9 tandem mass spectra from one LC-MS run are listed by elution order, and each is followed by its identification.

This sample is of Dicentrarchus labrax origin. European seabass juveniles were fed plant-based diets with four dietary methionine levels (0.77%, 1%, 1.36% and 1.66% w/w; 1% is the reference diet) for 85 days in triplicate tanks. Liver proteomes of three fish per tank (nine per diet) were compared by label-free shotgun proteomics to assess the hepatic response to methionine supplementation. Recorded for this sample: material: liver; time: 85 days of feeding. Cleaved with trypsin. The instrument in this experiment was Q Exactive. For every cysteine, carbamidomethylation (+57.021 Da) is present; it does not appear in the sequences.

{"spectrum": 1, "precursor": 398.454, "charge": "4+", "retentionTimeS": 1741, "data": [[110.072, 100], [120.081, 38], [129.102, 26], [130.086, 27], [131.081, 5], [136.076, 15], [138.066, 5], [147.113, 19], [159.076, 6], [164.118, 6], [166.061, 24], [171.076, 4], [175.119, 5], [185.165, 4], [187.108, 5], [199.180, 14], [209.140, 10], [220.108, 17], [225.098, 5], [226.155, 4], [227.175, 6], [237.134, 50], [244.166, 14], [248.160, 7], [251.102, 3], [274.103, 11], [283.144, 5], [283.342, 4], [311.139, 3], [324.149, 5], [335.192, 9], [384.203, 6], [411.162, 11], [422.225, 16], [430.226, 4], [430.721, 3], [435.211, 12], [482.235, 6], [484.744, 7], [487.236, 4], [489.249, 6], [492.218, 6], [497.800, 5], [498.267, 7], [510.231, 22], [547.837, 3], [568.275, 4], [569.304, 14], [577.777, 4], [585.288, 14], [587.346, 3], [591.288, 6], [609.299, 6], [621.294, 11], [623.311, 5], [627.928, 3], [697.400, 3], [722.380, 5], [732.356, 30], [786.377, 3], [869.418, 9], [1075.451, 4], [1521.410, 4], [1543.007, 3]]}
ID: IVHSADVHFYSSTK (99%)
PTMs: none
Calculated monoisotopic mass: 1589.7838 Da
Explained intensity: 69%
Source protein: Dehydrogenase/reductase SDR family member 11 (LOC127362485, A0A8C4IE19)
Precursor neutral mass: 1589.787 Da
Order taken from the database: I1-H3, A5-D6
Peak identities: [(147.113, "y_1"), (248.160, "y_2"), (335.192, "y_3"), (422.225, "y_4"), (585.288, "y_5"), (732.356, "y_6"), (869.418, "y_7"), (435.211, "y_7^2+"), (484.744, "y_8^2+"), (577.777, "y_10^2+"), (621.294, "y_11^2+"), (623.311, "b_6"), (722.380, "b_7"), (430.226, "b_8^2+"), (482.235, "b_13^3+"), (129.102, "y_1-H2O"), (130.086, "y_1-NH3"), (185.165, "a_2"), (131.081, "int. SA-CO"), (159.076, "int. SA"), (209.140, "int. VH-CO"), (225.098, "int. HS"), (237.134, "int. VH"), (251.102, "int. YS"), (274.103, "int. SAD"), (283.144, "int. FY-CO"), (311.139, "int. FY"), (384.203, "int. VHF"), (411.162, "int. HSAD"), (110.072, "imm(H)"), (120.081, "imm(F)"), (136.076, "imm(Y)")]

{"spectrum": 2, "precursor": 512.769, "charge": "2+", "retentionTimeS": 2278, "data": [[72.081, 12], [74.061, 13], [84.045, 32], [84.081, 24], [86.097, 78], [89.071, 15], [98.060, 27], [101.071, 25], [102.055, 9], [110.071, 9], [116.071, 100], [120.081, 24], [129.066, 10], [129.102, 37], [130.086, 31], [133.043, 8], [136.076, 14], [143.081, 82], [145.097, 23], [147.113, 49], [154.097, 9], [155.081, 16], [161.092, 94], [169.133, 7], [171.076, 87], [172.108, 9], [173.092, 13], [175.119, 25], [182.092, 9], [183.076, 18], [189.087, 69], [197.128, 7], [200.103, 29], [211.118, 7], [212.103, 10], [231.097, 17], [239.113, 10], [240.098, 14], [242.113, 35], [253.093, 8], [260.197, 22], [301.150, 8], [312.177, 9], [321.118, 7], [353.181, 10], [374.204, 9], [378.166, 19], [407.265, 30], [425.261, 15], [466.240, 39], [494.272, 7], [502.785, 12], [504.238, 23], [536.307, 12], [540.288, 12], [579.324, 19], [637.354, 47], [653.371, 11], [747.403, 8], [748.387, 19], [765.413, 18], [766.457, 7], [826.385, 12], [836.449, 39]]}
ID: STAQTEFLK (99%)
PTMs: none
Calculated monoisotopic mass: 1023.5237 Da
Explained intensity: 62%
Precursor neutral mass: 1023.523 Da
Order taken from the database: S1-T2
Peak identities: [(147.113, "y_1"), (260.197, "y_2"), (407.265, "y_3"), (536.307, "y_4"), (637.354, "y_5"), (765.413, "y_6"), (836.449, "y_7"), (189.087, "b_2"), (129.102, "y_1-H2O"), (130.086, "y_1-NH3"), (747.403, "y_6-H2O"), (748.387, "y_6-NH3"), (374.204, "y_6-H2O^2+"), (171.076, "b_2-H2O"), (242.113, "b_3-H2O"), (161.092, "a_2"), (145.097, "int. TA-CO"), (155.081, "int. TA-H2O"), (172.108, "int. AQ-CO"), (173.092, "int. TA"), (200.103, "int. AQ"), (231.097, "int. TE"), (301.150, "int. TAQ"), (378.166, "int. TEF"), (74.061, "imm(T)"), (84.045, "imm(E-H2O)"), (84.081, "imm(K-NH3)"), (86.097, "imm(L/I)"), (101.071, "imm(Q)"), (102.055, "imm(E)"), (120.081, "imm(F)")]

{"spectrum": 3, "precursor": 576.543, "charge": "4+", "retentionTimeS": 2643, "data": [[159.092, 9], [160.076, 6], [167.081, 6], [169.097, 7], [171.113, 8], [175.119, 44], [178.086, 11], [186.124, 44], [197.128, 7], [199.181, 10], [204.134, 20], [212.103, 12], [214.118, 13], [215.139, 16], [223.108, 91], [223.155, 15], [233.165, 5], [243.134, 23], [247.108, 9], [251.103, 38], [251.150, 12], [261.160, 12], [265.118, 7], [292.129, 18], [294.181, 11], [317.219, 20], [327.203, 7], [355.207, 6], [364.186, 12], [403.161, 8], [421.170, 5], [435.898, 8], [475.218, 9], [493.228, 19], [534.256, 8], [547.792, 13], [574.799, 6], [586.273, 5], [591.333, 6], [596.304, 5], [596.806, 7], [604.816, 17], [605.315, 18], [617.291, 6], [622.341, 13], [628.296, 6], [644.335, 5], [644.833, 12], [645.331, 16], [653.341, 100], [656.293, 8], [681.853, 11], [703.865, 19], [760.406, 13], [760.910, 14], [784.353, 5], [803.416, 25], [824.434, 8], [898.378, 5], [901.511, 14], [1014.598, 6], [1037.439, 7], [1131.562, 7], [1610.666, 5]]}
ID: SYIEYQITPNTTNRPVNHR (99%)
PTMs: none
Calculated monoisotopic mass: 2302.1454 Da
Explained intensity: 70%
Source protein: Sorting nexin (snx9b, A0A8C4GTW9)
Precursor neutral mass: 2302.143 Da
Order taken from the database: S1-Y2, T11-R14, P15-H18
Peak identities: [(175.119, "y_1"), (622.341, "y_5"), (547.792, "y_9^2+"), (604.816, "y_10^2+"), (653.341, "y_11^2+"), (435.898, "y_11^3+"), (703.865, "y_12^2+"), (760.406, "y_13^2+"), (824.434, "y_14^2+"), (251.103, "b_2"), (364.186, "b_3"), (493.228, "b_4"), (656.293, "b_5"), (784.353, "b_6"), (605.315, "y_5-NH3"), (596.304, "y_10-NH3^2+"), (644.335, "y_11-H2O^2+"), (644.833, "y_11-NH3^2+"), (475.218, "b_4-H2O"), (223.108, "a_2"), (628.296, "a_5"), (186.124, "int. VN-CO"), (197.128, "int. PV"), (212.103, "int. PN"), (214.118, "int. VN"), (215.139, "int. IT"), (243.134, "int. IE"), (292.129, "int. YQ"), (403.161, "int. EYQ-H2O"), (421.170, "int. EYQ"), (534.256, "int. IEYQ"), (596.806, "y_10-NH3^2+ isotope"), (645.331, "y_11-NH3^2+ isotope"), (760.910, "y_13^2+ isotope")]

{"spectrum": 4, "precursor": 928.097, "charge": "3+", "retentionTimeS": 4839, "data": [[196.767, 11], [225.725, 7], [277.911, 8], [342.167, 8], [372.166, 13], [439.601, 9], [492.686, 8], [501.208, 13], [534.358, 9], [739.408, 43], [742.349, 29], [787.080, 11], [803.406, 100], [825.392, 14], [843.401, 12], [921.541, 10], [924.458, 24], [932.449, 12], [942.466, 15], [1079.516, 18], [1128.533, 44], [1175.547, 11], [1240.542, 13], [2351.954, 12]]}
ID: AYHEQLTVGEITNSCFEPANQM(ox)VK (90%)
PTMs: oxidation on M22
Calculated monoisotopic mass: 2781.2738 Da
Explained intensity: 77%
Source protein: Tubulin alpha chain (LOC127378933, A0A8C4IV72)
Precursor neutral mass: 2781.269 Da
Order taken from the database: A1-H3, Q5-L6, G9-E10, I11-C15, P18-K24
Peak identities: [(803.406, "y_7"), (932.449, "y_8"), (1079.516, "y_9"), (372.166, "b_3"), (501.208, "b_4"), (742.349, "b_6"), (843.401, "b_7"), (942.466, "b_8"), (1128.533, "b_10"), (739.408, "y_7-CH4SO"), (1175.547, "y_10-CH4SO"), (825.392, "b_7-H2O"), (924.458, "b_8-H2O")]

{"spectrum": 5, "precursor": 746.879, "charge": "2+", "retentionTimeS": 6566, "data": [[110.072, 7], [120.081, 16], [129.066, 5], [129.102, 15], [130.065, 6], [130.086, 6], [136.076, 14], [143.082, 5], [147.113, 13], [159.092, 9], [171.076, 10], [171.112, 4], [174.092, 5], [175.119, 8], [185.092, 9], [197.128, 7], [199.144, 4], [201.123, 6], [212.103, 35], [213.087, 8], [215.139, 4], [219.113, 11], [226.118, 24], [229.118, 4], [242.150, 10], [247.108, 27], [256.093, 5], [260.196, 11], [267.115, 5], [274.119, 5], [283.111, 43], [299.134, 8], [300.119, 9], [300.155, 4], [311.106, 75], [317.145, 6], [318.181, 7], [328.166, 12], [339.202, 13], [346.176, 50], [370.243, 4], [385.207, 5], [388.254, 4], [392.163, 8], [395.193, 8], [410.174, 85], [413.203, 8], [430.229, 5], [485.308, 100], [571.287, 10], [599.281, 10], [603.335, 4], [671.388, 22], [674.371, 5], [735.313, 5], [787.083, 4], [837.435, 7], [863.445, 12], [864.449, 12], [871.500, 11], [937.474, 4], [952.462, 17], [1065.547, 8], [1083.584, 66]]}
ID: M(ox)YVPDSIWPQIK (99%)
PTMs: oxidation on M1
Calculated monoisotopic mass: 1491.7432 Da
Explained intensity: 70%
Precursor neutral mass: 1491.743 Da
Order taken from the database: M1-Y2, P4-D5, S6-I7
Peak identities: [(147.113, "y_1"), (260.196, "y_2"), (388.254, "y_3"), (485.308, "y_4"), (671.388, "y_5"), (871.500, "y_7"), (1083.584, "y_9"), (311.106, "b_2"), (410.174, "b_3"), (129.102, "y_1-H2O"), (130.086, "y_1-NH3"), (370.243, "y_3-H2O"), (247.108, "b_2-CH4SO"), (346.176, "b_3-CH4SO"), (392.163, "b_3-H2O"), (283.111, "a_2"), (185.092, "int. PD-CO"), (197.128, "int. VP"), (201.123, "int. SI"), (213.087, "int. PD"), (226.118, "int. PQ"), (242.150, "int. QI"), (300.119, "int. PDS"), (339.202, "int. PQI"), (413.203, "int. PDSI"), (599.281, "int. PDSIW"), (136.076, "imm(Y)"), (159.092, "imm(W)")]

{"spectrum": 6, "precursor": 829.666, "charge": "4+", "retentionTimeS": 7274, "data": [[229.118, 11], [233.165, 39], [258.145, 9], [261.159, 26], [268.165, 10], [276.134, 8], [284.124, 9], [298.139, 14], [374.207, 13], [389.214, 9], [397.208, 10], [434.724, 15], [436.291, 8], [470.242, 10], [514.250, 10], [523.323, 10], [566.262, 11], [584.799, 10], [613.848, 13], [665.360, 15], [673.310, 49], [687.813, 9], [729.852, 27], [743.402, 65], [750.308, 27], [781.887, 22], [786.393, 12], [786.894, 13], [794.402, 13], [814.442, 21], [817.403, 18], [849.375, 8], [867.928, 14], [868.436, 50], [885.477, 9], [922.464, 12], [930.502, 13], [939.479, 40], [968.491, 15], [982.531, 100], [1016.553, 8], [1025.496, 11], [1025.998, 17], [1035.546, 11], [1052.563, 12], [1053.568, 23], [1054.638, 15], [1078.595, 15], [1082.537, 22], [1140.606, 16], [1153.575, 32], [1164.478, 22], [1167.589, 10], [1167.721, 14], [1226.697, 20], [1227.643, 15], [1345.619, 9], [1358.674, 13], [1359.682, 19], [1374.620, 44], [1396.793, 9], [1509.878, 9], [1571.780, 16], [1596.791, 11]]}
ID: DVPKPLSTDEALDSLTAGFMSSAPAAPNKQEK (90%)
PTMs: none
Calculated monoisotopic mass: 3314.6340 Da
Explained intensity: 39%
Precursor neutral mass: 3314.635 Da
Order taken from the database: D1-E10, D13-L15, G18-F19, P27-K32
Peak identities: [(743.402, "y_6"), (814.442, "y_7"), (885.477, "y_8"), (982.531, "y_9"), (1053.568, "y_10"), (1140.606, "y_11"), (1227.643, "y_12"), (1358.674, "y_13"), (781.887, "y_15^2+"), (817.403, "y_16^2+"), (867.928, "y_17^2+"), (1025.496, "y_20^2+"), (1082.537, "b_10"), (1153.575, "b_11"), (258.145, "y_2-H2O"), (276.134, "int. AGF"), (436.291, "int. PKPL"), (514.250, "int. PLSTD"), (523.323, "int. PKPLS"), (1025.998, "y_20^2+ isotope"), (1359.682, "y_13 isotope")]

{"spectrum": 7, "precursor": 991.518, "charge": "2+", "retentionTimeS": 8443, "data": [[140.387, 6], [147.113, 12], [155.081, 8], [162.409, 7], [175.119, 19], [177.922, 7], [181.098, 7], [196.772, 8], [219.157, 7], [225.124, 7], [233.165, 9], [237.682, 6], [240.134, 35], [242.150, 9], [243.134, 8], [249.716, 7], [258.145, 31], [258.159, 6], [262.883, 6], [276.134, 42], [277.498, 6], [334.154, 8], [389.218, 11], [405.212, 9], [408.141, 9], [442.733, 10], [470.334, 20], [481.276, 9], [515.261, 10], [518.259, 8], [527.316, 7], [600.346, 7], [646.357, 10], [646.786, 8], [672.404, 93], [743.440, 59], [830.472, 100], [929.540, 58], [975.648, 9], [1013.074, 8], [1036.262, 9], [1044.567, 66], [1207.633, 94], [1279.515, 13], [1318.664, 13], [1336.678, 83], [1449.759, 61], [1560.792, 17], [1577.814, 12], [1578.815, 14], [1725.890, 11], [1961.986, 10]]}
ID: GSIFQLEYDVSAPSSLLR (99%)
PTMs: none
Calculated monoisotopic mass: 1981.0157 Da
Explained intensity: 79%
Source protein: SEC14-like protein 2 (sec14l7, A0A8C4DZT9)
Precursor neutral mass: 1981.021 Da
Order taken from the database: G1-I3, P13-L17
Peak identities: [(175.119, "y_1"), (672.404, "y_6"), (743.440, "y_7"), (830.472, "y_8"), (929.540, "y_9"), (1044.567, "y_10"), (1207.633, "y_11"), (1336.678, "y_12"), (1449.759, "y_13"), (1577.814, "y_14"), (258.145, "b_3"), (405.212, "b_4"), (646.357, "b_6"), (1318.664, "y_12-H2O"), (1560.792, "y_14-NH3"), (240.134, "b_3-H2O"), (515.261, "b_5-H2O"), (225.124, "int. LE-H2O"), (242.150, "int. QL"), (243.134, "int. LE"), (276.134, "int. FQ"), (389.218, "int. IFQ"), (408.141, "int. EYD"), (518.259, "int. FQLE"), (1578.815, "y_14 isotope")]

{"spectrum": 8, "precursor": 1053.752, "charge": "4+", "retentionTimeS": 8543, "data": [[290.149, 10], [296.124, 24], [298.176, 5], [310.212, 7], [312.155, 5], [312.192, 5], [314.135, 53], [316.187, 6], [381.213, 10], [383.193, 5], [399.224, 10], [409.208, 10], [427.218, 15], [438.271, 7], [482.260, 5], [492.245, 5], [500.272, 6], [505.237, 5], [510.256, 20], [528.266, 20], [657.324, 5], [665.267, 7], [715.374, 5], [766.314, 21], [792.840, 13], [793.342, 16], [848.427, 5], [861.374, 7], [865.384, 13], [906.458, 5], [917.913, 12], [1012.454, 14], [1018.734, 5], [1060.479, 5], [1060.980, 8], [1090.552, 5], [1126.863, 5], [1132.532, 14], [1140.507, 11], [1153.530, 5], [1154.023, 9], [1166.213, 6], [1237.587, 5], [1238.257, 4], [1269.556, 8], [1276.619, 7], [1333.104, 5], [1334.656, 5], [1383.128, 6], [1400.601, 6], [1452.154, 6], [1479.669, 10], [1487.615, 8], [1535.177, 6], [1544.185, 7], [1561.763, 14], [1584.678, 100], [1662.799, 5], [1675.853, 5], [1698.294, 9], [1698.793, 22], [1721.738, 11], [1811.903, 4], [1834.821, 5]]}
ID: AAFPDTLTPIVQGHTDELWGLDIHPSMEQFVTCSQDR (99%)
PTMs: only the fixed ones
Calculated monoisotopic mass: 4210.9728 Da
Explained intensity: 75%
Source protein: Echinoderm microtubule-associated protein-like 2 (eml2, A0A8C4F293)
Precursor neutral mass: 4210.979 Da
Order taken from the database: A1-F3, P4-D5, T6-L7, P9-Q12, G13-L18, G20-D22, S34-R37
Peak identities: [(505.237, "y_4"), (665.267, "y_5"), (766.314, "y_6"), (865.384, "y_7"), (1012.454, "y_8"), (1140.507, "y_9"), (1269.556, "y_10"), (1400.601, "y_11"), (1487.615, "y_12"), (1584.678, "y_13"), (792.840, "y_13^2+"), (1721.738, "y_14"), (861.374, "y_14^2+"), (1834.821, "y_15"), (917.913, "y_15^2+"), (1060.479, "y_18^2+"), (1153.530, "y_19^2+"), (1479.669, "y_25^2+"), (1698.294, "y_29^2+"), (1132.532, "y_29^3+"), (1166.213, "y_30^3+"), (1237.587, "y_32^3+"), (290.149, "b_3"), (1535.177, "y_26-NH3^2+"), (296.124, "int. PDT-H2O"), (298.176, "int. TLT-H2O"), (310.212, "int. PIV"), (312.192, "int. LTP"), (314.135, "int. PDT"), (316.187, "int. TLT"), (399.224, "int. GLDI"), (427.218, "int. PDTL"), (438.271, "int. PIVQ"), (528.266, "int. PDTLT"), (793.342, "y_13^2+ isotope"), (1060.980, "y_18^2+ isotope"), (1154.023, "y_19^2+ isotope"), (1698.793, "y_29^2+ isotope")]

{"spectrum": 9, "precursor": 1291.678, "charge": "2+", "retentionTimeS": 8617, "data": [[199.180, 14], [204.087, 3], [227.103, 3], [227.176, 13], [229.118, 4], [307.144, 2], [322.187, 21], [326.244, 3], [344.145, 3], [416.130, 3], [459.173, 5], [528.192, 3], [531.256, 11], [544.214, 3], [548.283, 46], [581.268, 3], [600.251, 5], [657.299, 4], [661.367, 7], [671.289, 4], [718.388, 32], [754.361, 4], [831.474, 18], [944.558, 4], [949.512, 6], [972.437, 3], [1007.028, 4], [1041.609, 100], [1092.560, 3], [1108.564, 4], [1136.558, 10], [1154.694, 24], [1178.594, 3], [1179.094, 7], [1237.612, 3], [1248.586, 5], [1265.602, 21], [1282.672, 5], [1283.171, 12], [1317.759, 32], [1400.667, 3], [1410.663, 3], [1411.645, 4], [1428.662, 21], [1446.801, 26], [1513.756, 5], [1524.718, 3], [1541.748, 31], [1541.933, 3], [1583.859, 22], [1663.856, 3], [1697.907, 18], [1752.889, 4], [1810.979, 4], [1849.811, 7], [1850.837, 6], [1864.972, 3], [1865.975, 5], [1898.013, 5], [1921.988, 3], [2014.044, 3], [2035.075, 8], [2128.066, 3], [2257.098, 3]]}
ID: LIVEDDSLNHEYLPILGLPEFR (99%)
PTMs: none
Calculated monoisotopic mass: 2581.3428 Da
Explained intensity: 91%
Precursor neutral mass: 2581.341 Da
Order taken from the database: P19-E20, F21-R22
Peak identities: [(322.187, "y_2"), (548.283, "y_4"), (661.367, "y_5"), (718.388, "y_6"), (831.474, "y_7"), (944.558, "y_8"), (1041.609, "y_9"), (1154.694, "y_10"), (1317.759, "y_11"), (1446.801, "y_12"), (1583.859, "y_13"), (1697.907, "y_14"), (1810.979, "y_15"), (1898.013, "y_16"), (949.512, "y_16^2+"), (1007.028, "y_17^2+"), (2128.066, "y_18"), (2257.098, "y_19"), (1178.594, "y_20^2+"), (227.176, "b_2"), (326.244, "b_3"), (1136.558, "b_10"), (1265.602, "b_11"), (1428.662, "b_12"), (1541.748, "b_13"), (1864.972, "b_16"), (1921.988, "b_17"), (2035.075, "b_18"), (531.256, "y_4-NH3"), (754.361, "b_7-H2O"), (1248.586, "b_11-NH3"), (1410.663, "b_12-H2O"), (1411.645, "b_12-NH3"), (1524.718, "b_13-NH3"), (199.180, "a_2"), (1108.564, "a_10"), (1237.612, "a_11"), (1400.667, "a_12"), (1513.756, "a_13"), (1282.672, "prec-H2O^2+"), (1283.171, "prec-NH3^2+"), (227.103, "int. PE"), (229.118, "int. VE"), (344.145, "int. VED"), (459.173, "int. VEDD"), (544.214, "int. NHEY"), (1179.094, "y_20^2+ isotope"), (1865.975, "b_16 isotope")]